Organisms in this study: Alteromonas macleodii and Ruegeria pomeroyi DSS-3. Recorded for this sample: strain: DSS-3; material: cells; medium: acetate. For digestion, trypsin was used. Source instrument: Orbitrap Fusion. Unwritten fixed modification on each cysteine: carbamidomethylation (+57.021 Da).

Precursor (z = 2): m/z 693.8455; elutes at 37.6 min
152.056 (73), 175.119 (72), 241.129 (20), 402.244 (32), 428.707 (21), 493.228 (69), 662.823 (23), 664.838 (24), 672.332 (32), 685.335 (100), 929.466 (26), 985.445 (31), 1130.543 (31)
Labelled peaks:
175.12	y1 +R
402.24	y3 +VQ
929.47	y8
428.71	b8 2+
985.45	b9 +E
493.23	b9 2+
241.13	b2-NH3
685.34	precursor-NH3 2+
Possible peptides:
  TRAEGFGHEVQR - fairly high, 90%
Modified residues: none | Calculated monoisotopic mass: 1385.6800 Da | Matched intensity: 67% | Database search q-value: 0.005 | Source protein: Glutamyl-tRNA(Gln) amidotransferase subunit A (gatA, Q5LP80) | Residues: 353-364 | Taxon: Ruegeria pomeroyi | Measured neutral mass: 1385.676 Da